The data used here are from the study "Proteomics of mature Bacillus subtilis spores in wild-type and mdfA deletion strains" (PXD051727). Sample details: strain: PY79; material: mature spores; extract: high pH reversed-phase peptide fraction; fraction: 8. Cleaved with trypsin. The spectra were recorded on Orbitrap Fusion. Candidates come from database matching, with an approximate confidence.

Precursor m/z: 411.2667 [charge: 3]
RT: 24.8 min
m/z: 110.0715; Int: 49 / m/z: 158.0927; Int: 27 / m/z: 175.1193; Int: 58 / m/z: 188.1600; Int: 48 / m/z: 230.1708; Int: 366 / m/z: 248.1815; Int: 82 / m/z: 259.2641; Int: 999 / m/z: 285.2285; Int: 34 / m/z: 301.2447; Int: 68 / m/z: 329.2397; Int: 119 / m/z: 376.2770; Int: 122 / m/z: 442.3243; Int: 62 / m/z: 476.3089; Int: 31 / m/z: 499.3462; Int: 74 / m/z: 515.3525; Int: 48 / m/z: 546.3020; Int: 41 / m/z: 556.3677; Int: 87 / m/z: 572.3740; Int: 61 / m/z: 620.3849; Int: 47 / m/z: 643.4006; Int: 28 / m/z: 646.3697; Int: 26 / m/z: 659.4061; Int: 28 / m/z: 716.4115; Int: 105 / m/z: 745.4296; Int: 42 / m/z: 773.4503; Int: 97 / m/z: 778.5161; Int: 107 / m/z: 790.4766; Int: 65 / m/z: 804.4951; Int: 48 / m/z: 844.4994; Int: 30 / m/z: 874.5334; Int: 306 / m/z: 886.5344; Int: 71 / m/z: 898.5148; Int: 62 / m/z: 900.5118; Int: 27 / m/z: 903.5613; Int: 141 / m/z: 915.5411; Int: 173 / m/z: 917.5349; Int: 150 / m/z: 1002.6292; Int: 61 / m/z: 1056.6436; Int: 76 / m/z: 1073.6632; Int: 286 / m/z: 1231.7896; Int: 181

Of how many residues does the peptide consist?
Peptide length = 8 residues.

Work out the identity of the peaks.
y(1) 376.2770 | y(6) 790.4766 | y(7) 903.5613 | b(1) 329.2397 | b(2) 442.3243 | b(3) 499.3462 | b(4) 556.3677 | b(5) 643.4006 | y(2)-NH3 515.3525 | y(3)-NH3 572.3740 | y(4)-NH3 659.4061 | y(6)-NH3 773.4503 | y(7)-NH3 886.5344 | a(1) 301.2447 | prec 1231.7896 | cleaved tag 230.1708

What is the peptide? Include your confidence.
(+229.16)-VLGGSGRK(+229.16), probability 0.99

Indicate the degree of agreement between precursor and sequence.
A theoretical m/z of 411.2677 puts the error at -2.5 ppm.

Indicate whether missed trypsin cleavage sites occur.
Uncut after R7; total 1.

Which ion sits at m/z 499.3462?
That's b(3) at m/z 499.3462, in other words the first 3 residues (VLG), charge 1+.